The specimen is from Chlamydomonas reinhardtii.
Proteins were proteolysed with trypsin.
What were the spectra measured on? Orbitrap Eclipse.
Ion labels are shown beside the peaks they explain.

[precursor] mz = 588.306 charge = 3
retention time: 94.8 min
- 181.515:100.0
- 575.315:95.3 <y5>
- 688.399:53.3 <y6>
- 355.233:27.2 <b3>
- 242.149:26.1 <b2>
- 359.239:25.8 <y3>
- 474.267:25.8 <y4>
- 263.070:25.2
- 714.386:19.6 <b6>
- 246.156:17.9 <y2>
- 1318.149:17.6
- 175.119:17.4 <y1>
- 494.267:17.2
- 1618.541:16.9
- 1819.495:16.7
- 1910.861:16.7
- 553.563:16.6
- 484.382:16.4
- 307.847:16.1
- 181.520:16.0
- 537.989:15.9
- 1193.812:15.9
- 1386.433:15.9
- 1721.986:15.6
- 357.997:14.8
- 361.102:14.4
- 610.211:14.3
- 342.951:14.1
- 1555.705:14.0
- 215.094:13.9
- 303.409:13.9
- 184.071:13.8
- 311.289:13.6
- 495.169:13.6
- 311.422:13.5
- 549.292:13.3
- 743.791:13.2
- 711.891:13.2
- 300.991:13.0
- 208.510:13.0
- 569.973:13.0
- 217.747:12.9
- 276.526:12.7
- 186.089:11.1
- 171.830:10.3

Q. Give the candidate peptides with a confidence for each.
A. {"LQLMEVVDM[+15.9949]LTDIAR": "98%"}

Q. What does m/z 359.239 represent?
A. The ion y3 gives the peak at m/z 359.239; it corresponds to the last 3 residues (IAR), charge 1+.

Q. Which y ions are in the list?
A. y1, y2, y3, y4, y5 and y6.

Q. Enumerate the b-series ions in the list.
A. b2, b3 and b6.

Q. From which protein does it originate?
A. Subunit of axonemal inner dynein (p38, A4PET3), residues 298 to 312.